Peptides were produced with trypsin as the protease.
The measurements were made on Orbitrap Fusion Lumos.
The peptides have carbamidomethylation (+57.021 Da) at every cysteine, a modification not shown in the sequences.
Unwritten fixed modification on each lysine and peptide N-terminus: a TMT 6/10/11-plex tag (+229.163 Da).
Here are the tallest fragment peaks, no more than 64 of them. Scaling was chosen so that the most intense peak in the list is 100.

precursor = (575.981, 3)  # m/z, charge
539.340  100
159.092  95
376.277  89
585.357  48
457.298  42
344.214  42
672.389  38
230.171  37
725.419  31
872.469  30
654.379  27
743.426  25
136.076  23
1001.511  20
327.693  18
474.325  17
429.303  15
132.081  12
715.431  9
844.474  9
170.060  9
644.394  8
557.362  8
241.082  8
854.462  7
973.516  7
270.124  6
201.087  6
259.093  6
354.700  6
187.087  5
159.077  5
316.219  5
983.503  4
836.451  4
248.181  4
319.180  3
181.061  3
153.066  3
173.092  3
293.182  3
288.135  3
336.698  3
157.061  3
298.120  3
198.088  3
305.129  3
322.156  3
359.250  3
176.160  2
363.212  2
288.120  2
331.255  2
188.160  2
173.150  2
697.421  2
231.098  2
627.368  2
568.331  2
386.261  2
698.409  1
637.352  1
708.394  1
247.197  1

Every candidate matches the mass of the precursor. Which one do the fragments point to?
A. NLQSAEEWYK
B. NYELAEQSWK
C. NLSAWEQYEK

NLQSAEEWYK, choice A.

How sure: 0.99
Peak annotations: 376.28 (y1); 539.34 (y2); 725.42 (y3); 363.21 (y3²⁺); 854.46 (y4); 983.50 (y5); 344.21 (b1); 457.30 (b2); 585.36 (b3); 672.39 (b4); 743.43 (b5); 872.47 (b6); 1001.51 (b7); 359.25 (y1-NH3); 708.39 (y3-NH3); 354.70 (y3-NH3²⁺); 836.45 (y4-H2O); 568.33 (b3-NH3); 654.38 (b4-H2O); 316.22 (a1); 429.30 (a2); 557.36 (a3); 644.39 (a4); 715.43 (a5); 844.47 (a6); 973.52 (a7); 159.08 (int(SA)); 173.09 (int(AE-CO)); 201.09 (int(AE)); 231.10 (int(EE-CO)); 241.08 (int(EE-H2O)); 259.09 (int(EE)); 288.12 (int(SAE)); 136.08 (immonium Y); 159.09 (immonium W); 230.17 (tag ion)